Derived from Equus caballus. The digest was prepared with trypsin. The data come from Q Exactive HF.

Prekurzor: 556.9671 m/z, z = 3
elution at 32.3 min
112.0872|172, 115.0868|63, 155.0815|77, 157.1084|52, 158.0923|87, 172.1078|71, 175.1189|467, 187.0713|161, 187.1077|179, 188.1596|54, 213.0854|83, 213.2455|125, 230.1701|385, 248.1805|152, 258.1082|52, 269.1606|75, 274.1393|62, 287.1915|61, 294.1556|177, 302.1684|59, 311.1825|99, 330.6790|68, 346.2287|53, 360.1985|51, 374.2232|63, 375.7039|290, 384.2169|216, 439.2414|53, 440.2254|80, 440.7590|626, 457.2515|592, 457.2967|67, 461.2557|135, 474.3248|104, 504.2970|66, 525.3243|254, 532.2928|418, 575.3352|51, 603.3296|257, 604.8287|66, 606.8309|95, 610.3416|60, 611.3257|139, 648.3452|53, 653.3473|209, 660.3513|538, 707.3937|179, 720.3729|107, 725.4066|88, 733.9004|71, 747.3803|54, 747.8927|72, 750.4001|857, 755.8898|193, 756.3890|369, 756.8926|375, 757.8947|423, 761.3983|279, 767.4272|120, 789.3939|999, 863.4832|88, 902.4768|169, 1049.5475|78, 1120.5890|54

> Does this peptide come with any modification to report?
Yes. To report: a TMT 6/10/11-plex tag on the N-terminus.

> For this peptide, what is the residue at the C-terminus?
R (arginine).

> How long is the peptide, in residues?
Its length is 16 residues.

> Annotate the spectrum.
175.1189 → y1
360.1985 → y4
457.2515 → y5
767.4272 → y8
384.2169 → y8(2+)
440.7590 → y9(2+)
604.8287 → y13(2+)
648.3452 → y14(2+)
287.1915 → b1
374.2232 → b2
461.2557 → b3
532.2928 → b4
603.3296 → b5
660.3513 → b6
789.3939 → b7
902.4768 → b8
606.8309 → b11(2+)
747.8927 → b15(2+)
157.1084 → y1-H2O
158.0923 → y1-NH3
440.2254 → y5-NH3
653.3473 → y7-NH3
750.4001 → y8-NH3
375.7039 → y8-NH3(2+)
863.4832 → y9-NH3
1049.5475 → y11-NH3
1120.5890 → y12-NH3
346.2287 → a2
504.2970 → a4
575.3352 → a5
761.3983 → a7
155.0815 → int. PG
187.0713 → int. GE
258.1082 → int. AGE
311.1825 → int. PGR
112.0872 → R-NH3 immonium
230.1701 → intact tag

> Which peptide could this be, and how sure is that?
[+229.1629]-GSSAAGELPGRPGAGR
ID confidence: 99%

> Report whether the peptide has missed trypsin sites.
Zero missed sites.

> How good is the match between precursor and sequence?
Calculated m/z: 556.9708; error: -6.7 ppm.